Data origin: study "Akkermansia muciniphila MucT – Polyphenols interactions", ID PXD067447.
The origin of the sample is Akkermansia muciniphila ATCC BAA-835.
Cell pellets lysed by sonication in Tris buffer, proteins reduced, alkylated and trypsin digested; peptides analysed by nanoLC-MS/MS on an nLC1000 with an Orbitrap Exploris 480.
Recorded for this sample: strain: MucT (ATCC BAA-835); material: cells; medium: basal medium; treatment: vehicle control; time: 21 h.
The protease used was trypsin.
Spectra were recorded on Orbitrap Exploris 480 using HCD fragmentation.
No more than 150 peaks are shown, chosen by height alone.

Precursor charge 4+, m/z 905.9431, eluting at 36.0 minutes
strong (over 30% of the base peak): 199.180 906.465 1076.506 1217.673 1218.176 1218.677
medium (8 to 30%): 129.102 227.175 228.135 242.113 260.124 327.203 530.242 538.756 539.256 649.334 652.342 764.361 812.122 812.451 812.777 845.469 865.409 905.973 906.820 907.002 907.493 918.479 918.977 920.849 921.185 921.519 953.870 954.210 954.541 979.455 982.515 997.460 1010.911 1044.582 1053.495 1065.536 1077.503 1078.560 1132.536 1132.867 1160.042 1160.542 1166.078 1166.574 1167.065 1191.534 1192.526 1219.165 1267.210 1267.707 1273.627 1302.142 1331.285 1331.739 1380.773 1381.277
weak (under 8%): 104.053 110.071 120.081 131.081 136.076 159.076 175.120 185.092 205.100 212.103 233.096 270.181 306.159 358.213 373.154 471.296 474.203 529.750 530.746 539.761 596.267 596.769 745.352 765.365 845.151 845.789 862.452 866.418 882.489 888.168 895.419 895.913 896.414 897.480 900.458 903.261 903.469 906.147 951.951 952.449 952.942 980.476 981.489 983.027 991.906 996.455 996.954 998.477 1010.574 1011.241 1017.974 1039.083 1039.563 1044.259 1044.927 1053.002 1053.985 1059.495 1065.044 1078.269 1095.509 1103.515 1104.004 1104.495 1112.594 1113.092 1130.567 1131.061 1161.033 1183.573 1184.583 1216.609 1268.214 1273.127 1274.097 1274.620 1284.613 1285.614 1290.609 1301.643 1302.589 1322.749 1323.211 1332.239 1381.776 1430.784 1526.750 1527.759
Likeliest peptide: LLLSNGEEYPHSGRIIFSDMAVDPNTDTIEMR
Confidence: 0.99
Modifications: none | Formula: C156H246N42O53S2 | Error: +4.0 ppm | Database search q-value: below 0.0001 | From protein: Efflux transporter, RND family, MFP subunit (Amuc_0889, B2UQI7) | Protein positions: 245-276
Interpreted peaks: imm. M 104.053; imm. H 110.071; imm. F 120.081; imm. Y 136.076; y1 175.120; a2 199.180; b2 227.175; y2 306.159; y9-H2O²⁺ 529.750; y9-NH3²⁺ 530.242; y9-NH3²⁺ isotope 530.746; y9²⁺ 538.756; y9²⁺ isotope 539.256; y9²⁺ 2nd isotope 539.761; y10²⁺ 596.267; y10²⁺ isotope 596.769; y5 649.334; y6 764.361; y6 isotope 765.365; y7 865.409; y7 isotope 866.418; y8 979.455; y9-NH3 1059.495; b19²⁺ 1065.044; b19²⁺ isotope 1065.536; y9 1076.506; y9 isotope 1077.503; b20²⁺ 1130.567; b20²⁺ isotope 1131.061; y20-NH3²⁺ 1132.536; b21²⁺ 1166.078; b21²⁺ isotope 1166.574; y21²⁺ 1184.583; y10 1191.534; b23²⁺ 1273.127; b23²⁺ isotope 1273.627; y11 1290.609; y23²⁺ 1301.643; y23²⁺ isotope 1302.142
Apparently also in the isolation window: SATMTTGLVVQVPLFIKPGEKISVKTEDGSYLGR (4+, m/z 906.25): b2 159.076; b3 260.124; y6 652.342; y8 896.414; y9 997.460